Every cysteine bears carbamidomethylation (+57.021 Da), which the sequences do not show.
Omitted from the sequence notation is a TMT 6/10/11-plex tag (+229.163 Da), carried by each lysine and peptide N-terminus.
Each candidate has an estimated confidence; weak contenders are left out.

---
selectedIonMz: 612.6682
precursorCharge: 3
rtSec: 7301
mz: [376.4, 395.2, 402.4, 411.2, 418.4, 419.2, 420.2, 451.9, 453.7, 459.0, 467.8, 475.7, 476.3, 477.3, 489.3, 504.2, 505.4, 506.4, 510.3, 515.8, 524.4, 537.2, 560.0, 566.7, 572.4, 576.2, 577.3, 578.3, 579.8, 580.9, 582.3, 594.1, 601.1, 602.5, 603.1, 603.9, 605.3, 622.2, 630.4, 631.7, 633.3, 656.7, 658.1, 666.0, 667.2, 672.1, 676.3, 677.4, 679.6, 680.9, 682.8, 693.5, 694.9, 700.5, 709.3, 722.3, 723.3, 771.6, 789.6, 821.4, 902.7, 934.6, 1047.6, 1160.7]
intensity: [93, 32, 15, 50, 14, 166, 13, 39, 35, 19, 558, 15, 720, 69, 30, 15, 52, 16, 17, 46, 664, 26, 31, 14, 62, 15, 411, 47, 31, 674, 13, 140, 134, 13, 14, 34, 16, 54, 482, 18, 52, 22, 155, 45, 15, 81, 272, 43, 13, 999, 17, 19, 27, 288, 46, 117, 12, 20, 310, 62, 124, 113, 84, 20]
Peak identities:
ion	m/z
y3	419.2
y4	476.3
y5	577.3
y6	676.3
y7	789.6
y7^2	395.2
y8	902.7
y8^2	451.9
y12^2	666.0
b5	821.4
b6	934.6
b6^2	467.8
b7	1047.6
b7^2	524.4
b8^2	580.9
b9^2	630.4
b10^2	680.9
y7-H2O	771.6
b10-H2O^2	672.1
b11-H2O^2	700.5
y3 isotope	420.2
y4 isotope	477.3
y5 isotope	578.3
y6 isotope	677.4
Top candidate: EM[Oxidation]SNNLLLVTGPFR
Reliability: high
PTMs: oxidation on M2
Monoisotopic mass: 1834.9814 Da
Explained intensity: 80%
Bonds covered: 8 of 13
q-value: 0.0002
Protein: 60S ribosomal protein L6-B (PAPYR_9642, A0ABQ8UDH0)
Position in protein: 26-39
Order not fixed by the main ion series: E1-M2, S3-N5, P12-R14

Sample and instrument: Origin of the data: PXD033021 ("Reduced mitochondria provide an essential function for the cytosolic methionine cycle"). The origin of the sample is Paratrimastix pyriformis. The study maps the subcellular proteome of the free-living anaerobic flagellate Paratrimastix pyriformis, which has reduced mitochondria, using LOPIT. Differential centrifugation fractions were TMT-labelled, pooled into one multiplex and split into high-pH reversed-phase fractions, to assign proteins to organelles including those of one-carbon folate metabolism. Experimental condition: material: cells; tmt channels: differential centrifugation subcellular fractions (LOPIT). Digestion enzyme: trypsin. Spectra from Orbitrap Fusion, fragmentation method CID. Fragment tolerance: 0.5 m/z.